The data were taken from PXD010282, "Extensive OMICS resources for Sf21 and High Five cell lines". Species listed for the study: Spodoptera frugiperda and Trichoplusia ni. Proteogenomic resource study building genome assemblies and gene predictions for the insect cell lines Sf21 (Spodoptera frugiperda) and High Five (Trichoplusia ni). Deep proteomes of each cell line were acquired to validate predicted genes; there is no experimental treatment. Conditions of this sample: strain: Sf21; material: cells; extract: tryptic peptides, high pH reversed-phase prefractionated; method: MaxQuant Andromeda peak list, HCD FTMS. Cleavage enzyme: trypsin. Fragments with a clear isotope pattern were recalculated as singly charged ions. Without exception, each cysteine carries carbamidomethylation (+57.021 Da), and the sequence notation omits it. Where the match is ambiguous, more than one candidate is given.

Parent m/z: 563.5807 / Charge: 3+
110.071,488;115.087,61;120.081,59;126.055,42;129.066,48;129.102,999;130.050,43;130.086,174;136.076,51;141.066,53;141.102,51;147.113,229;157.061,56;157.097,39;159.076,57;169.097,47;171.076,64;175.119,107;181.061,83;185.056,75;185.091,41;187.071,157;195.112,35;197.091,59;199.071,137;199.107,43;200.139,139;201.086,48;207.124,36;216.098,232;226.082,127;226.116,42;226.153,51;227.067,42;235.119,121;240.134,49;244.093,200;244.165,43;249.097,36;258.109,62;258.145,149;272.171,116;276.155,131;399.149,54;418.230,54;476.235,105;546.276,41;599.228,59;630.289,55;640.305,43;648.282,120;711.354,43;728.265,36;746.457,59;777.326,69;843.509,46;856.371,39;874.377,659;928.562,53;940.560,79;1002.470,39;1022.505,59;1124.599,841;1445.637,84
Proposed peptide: NEGEGEAKPEGDAEEK, probability 0.99
PTMs: none
Formula: C67H105N19O32
Error: +1.8 ppm
Intensity explained: 48%
Interpreted peaks:
* 147.113 = y1+
* 276.155 = y2+
* 476.235 = y4+
* 648.282 = y6+
* 777.326 = y7+
* 874.377 = y8+
* 1002.470 = y9+
* 630.289 = y12++
* 1445.637 = y14+
* 244.093 = b2+
* 129.102 = y1-H2O+
* 130.086 = y1-NH3+
* 258.145 = y2-H2O+
* 856.371 = y8-H2O+
* 226.082 = b2-H2O+
* 227.067 = b2-NH3+
* 216.098 = a2+
* 258.109 = internal GEA
* 399.149 = internal PEGD
* 599.228 = internal PEGDAE